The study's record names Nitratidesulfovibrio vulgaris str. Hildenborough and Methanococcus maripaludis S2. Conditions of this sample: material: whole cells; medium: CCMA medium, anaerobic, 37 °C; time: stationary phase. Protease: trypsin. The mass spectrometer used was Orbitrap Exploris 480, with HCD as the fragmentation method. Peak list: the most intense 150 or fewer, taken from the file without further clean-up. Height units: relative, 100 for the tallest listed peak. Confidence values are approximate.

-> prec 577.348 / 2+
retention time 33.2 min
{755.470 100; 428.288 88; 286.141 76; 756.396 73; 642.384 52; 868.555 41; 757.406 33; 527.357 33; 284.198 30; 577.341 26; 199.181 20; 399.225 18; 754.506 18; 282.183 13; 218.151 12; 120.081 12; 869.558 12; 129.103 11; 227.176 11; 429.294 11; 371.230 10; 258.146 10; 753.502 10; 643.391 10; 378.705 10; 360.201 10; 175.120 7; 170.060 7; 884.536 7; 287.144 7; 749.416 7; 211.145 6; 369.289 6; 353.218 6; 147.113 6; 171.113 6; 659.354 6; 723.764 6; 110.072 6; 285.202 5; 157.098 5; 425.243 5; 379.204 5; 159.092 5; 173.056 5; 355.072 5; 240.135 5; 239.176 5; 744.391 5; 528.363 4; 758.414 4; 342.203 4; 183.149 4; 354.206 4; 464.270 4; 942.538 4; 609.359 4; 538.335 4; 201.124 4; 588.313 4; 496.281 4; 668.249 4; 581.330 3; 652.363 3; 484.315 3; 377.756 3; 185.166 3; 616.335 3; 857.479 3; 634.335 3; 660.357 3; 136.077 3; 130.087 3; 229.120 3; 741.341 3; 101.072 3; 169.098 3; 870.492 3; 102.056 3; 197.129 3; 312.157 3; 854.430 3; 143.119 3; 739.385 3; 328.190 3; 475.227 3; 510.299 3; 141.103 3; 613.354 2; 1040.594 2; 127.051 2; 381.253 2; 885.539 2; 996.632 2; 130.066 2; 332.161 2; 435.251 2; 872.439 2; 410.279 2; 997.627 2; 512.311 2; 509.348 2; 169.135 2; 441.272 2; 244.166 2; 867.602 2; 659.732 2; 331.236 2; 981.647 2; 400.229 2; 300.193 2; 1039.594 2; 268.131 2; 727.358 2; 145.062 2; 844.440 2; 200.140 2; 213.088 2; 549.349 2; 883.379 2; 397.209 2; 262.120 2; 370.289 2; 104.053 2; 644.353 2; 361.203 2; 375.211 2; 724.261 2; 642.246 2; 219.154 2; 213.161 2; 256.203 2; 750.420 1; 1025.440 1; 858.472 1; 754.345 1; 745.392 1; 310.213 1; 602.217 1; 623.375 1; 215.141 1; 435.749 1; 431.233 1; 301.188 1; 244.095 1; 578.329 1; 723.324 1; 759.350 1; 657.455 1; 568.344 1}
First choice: GDIILDVPLAK [very high, 99%]
PTMs: none; Monoisotopic mass: 1152.6754 Da; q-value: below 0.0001; From protein: Porphobilinogen deaminase (hemC, Q72AV0); Taxon: Nitratidesulfovibrio vulgaris; Precursor neutral mass: 1152.681 Da; Residues whose order the peaks leave open: G1-D2
What each peak is: y7 = 755.47, y4 = 428.29, b3 = 286.14, y6 = 642.38, y8 = 868.56, y5 = 527.36, internal II-28 = 199.18, b4 = 399.23, internal PLA = 282.18, y2 = 218.15, y8 M+1 = 869.56, y1-18 = 129.10, internal II = 227.18, y4 M+1 = 429.29, a4 = 371.23, a3 = 258.15, y6 M+1 = 643.39, b3 M+1 = 287.14, internal PL = 211.15, y1 = 147.11, internal LDVP = 425.24, b2 = 173.06, y5 M+1 = 528.36, internal DII = 342.20, internal PL-28 = 183.15, y2-17 = 201.12, a5 = 484.32, y1-17 = 130.09, internal DI = 229.12, internal VP = 197.13, internal DVP = 312.16, internal LDV = 328.19, internal VPLA = 381.25, y4-18 = 410.28, b5 = 512.31, internal VP-28 = 169.14, internal ILDV = 441.27, y3 = 331.24, y9 = 981.65, b4 M+1 = 400.23, b3-18 = 268.13, a2 = 145.06, y2-18 = 200.14, y2 M+1 = 219.15, internal VPL = 310.21, precursor-18^2 = 568.34